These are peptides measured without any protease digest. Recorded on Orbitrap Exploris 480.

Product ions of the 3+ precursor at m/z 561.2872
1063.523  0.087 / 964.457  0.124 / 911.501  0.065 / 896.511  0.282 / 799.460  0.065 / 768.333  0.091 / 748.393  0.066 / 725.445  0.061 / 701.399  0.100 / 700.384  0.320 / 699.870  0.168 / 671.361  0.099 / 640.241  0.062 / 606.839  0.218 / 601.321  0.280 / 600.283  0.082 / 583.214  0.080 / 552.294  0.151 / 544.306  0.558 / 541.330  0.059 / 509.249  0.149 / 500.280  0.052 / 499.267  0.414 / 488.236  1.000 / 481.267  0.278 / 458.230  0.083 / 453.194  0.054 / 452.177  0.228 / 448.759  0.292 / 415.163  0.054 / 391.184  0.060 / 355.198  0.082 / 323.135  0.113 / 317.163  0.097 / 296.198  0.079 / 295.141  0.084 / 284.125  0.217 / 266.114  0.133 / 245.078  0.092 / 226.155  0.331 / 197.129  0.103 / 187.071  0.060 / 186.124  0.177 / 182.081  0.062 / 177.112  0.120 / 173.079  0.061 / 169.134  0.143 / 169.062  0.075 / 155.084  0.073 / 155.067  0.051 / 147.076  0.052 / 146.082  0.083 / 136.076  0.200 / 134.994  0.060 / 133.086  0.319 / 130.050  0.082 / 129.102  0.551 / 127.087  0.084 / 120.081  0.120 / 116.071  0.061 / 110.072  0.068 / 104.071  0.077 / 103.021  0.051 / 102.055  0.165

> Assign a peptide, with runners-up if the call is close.
- EGPGEMGKPVVIPKED 99%

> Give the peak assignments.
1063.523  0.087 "b11-H2O" / 964.457  0.124 "b10-H2O" / 911.501  0.065 "?" / 896.511  0.282 "y8" / 799.460  0.065 "y7" / 768.333  0.091 "b8-H2O" / 748.393  0.066 "y14(2+)" / 725.445  0.061 "?" / 701.399  0.100 "?" / 700.384  0.320 "y6" / 699.870  0.168 "y13(2+)" / 671.361  0.099 "y12(2+)" / 640.241  0.062 "b7-H2O" / 606.839  0.218 "y11(2+)" / 601.321  0.280 "y5" / 600.283  0.082 "int PGEMGK" / 583.214  0.080 "b6-H2O" / 552.294  0.151 "?" / 544.306  0.558 "?" / 541.330  0.059 "?" / 509.249  0.149 "?" / 500.280  0.052 "?" / 499.267  0.414 "y14(3+)" / 488.236  1.000 "y4" / 481.267  0.278 "?" / 458.230  0.083 "?" / 453.194  0.054 "?" / 452.177  0.228 "b5-H2O" / 448.759  0.292 "y8(2+)" / 415.163  0.054 "int PGEM" / 391.184  0.060 "y3" / 355.198  0.082 "int PKE" / 323.135  0.113 "b4-H2O" / 317.163  0.097 "int MGK" / 296.198  0.079 "int PVV" / 295.141  0.084 "?" / 284.125  0.217 "b3" / 266.114  0.133 "b3-H2O" / 245.078  0.092 "y2-H2O" / 226.155  0.331 "int KP" / 197.129  0.103 "int PV" / 187.071  0.060 "b2" / 186.124  0.177 "int GK" / 182.081  0.062 "?" / 177.112  0.120 "?" / 173.079  0.061 "?" / 169.134  0.143 "int PV-CO" / 169.062  0.075 "b2-H2O" / 155.084  0.073 "?" / 155.067  0.051 "?" / 147.076  0.052 "?" / 146.082  0.083 "?" / 136.076  0.200 "?" / 134.994  0.060 "?" / 133.086  0.319 "?" / 130.050  0.082 "?" / 129.102  0.551 "?" / 127.087  0.084 "?" / 120.081  0.120 "?" / 116.071  0.061 "?" / 110.072  0.068 "?" / 104.071  0.077 "?" / 103.021  0.051 "?" / 102.055  0.165 "a1"